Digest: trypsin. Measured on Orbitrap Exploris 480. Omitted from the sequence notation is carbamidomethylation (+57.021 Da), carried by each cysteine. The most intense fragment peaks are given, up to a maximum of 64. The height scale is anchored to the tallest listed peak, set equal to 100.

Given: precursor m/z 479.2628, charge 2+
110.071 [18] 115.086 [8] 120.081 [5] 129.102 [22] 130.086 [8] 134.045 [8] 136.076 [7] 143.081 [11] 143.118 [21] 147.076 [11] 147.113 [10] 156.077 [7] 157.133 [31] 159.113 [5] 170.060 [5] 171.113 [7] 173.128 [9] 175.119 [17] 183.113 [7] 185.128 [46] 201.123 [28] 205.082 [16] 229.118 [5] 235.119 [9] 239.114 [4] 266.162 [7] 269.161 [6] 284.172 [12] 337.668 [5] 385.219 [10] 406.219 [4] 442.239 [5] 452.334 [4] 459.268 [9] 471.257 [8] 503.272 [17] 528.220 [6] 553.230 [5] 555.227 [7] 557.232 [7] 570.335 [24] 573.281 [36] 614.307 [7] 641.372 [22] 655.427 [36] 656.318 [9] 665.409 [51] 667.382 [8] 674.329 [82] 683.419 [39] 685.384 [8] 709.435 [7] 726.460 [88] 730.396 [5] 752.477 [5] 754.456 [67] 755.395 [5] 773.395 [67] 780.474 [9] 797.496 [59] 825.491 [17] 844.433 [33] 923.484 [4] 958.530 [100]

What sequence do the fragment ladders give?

Converting the precursor at m/z 479.2628 (2+) to neutral mass gives 956.511 Da.

y ions read from the C-terminal end; the starting point is water plus a proton (19.018):
y1 147.113: +128.095 = K
y2 284.172: +137.059 = H
y3 385.219: +101.047 = T
y5 573.281: +188.062 = tentatively G + M, or S + T, order unknown
y6 674.329: +101.048 = T
y7 773.395: +99.066 = V
y8 844.433: +71.038 = A
From: last y ion; to: whole peptide (MH+); difference: 113.09 = L/I

So far the sequence reads LAVT[188.062]THK, with masses in place of the unread parts. L is written for L/I.

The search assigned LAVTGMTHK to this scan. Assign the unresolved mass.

188.062 Da is GM, whose residues add up to 188.062.
The whole peptide comes to 956.511 Da, against 956.511 measured.

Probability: 99%
Peaks accounted for: 147.113 -> y1, 284.172 -> y2, 385.219 -> y3, 573.281 -> y5, 674.329 -> y6, 337.668 -> y6^2, 773.395 -> y7, 844.433 -> y8, 185.128 -> b2, 129.102 -> y1-H2O, 130.086 -> y1-NH3, 266.162 -> y2-H2O, 656.318 -> y6-H2O, 157.133 -> a2, 110.071 -> H immonium